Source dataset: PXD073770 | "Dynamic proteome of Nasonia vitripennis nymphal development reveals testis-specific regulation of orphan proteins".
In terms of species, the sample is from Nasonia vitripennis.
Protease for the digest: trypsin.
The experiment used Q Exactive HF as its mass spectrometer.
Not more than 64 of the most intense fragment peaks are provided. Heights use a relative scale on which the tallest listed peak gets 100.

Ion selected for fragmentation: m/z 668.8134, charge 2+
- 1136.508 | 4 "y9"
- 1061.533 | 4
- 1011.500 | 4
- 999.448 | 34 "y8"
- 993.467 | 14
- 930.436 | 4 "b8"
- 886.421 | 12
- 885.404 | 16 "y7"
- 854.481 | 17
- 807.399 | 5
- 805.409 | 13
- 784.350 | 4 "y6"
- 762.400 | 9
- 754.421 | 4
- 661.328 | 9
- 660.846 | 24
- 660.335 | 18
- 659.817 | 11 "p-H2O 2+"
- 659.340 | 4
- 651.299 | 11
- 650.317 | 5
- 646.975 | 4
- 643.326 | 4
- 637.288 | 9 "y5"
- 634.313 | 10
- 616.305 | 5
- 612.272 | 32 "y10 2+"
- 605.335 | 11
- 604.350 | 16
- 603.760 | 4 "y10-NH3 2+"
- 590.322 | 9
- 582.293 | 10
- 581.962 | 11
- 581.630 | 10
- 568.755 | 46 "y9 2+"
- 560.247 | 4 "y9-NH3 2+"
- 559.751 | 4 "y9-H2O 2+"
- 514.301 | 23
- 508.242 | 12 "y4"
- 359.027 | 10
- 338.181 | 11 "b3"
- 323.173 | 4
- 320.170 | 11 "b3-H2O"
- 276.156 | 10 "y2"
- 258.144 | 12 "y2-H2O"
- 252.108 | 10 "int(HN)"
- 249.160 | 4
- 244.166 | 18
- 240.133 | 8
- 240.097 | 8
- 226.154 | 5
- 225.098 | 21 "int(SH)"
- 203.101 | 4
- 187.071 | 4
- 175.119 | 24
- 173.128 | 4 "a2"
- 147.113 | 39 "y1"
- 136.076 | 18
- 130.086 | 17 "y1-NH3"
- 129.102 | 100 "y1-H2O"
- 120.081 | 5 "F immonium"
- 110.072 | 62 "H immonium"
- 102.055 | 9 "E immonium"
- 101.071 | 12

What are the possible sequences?
ISHNTFETMEK
Certainty: 99%

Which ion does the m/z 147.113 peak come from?
The peak at m/z 147.113 belongs to y1, i.e. the last residue (K), charge 1+.